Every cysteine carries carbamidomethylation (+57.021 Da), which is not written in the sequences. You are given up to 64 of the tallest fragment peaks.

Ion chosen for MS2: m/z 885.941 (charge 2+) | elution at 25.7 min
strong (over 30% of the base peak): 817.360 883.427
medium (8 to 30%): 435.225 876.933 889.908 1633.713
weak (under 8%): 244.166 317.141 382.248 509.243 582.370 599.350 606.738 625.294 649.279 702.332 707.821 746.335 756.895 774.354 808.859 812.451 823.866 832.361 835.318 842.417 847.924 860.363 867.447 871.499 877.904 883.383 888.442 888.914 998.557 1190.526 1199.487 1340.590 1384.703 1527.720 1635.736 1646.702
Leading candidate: EEKQEESVTEPLQPK
Confidence: firm, 99%
Theoretical neutral mass: 1769.8683 Da | Bonds covered: 7 of 14 | Observed mass: 1769.867 Da | Order not fixed by the main ion series: Q4-E6, T9-E10, P11-Q13, P14-K15
Peaks accounted for: {"244.166": "y2", "582.370": "y5", "812.451": "y7", "998.557": "y9", "1384.703": "y12", "756.895": "y13(2+)", "860.363": "b7", "1527.720": "b13", "876.933": "parent-H2O(2+)"}

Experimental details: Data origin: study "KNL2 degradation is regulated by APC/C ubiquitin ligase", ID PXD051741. Sample from Arabidopsis thaliana. Experimental condition: extract: IgG bead affinity purification, in-gel tryptic digest. Proteins were subjected to digestion with trypsin. MS used: maXis.